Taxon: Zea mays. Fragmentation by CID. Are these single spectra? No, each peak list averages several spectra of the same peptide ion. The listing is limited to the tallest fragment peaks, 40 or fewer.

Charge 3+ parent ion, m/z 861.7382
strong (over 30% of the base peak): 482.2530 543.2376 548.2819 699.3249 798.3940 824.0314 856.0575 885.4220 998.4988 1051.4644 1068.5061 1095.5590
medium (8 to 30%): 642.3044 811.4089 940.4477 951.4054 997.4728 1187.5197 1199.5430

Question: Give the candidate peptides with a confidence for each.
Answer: LPDGVSLEEGAMC[Carbamidomethyl]EPLSVGVHAC[Carbamidomethyl]R
Match confidence: very strong, 98%

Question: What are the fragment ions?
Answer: b5 at 482.2530 | y4 at 543.2376 | y10²⁺ at 548.2819 | y5 at 642.3044 | y6 at 699.3249 | y7 at 798.3940 | b8 at 811.4089 | y23³⁺ at 824.0314 | prec-NH3³⁺ at 856.0575 | y8 at 885.4220 | b9 at 940.4477 | y17²⁺ at 951.4054 | b10 at 997.4728 | y9 at 998.4988 | y19²⁺ at 1051.4644 | b11 at 1068.5061 | y10 at 1095.5590 | b12 at 1199.5430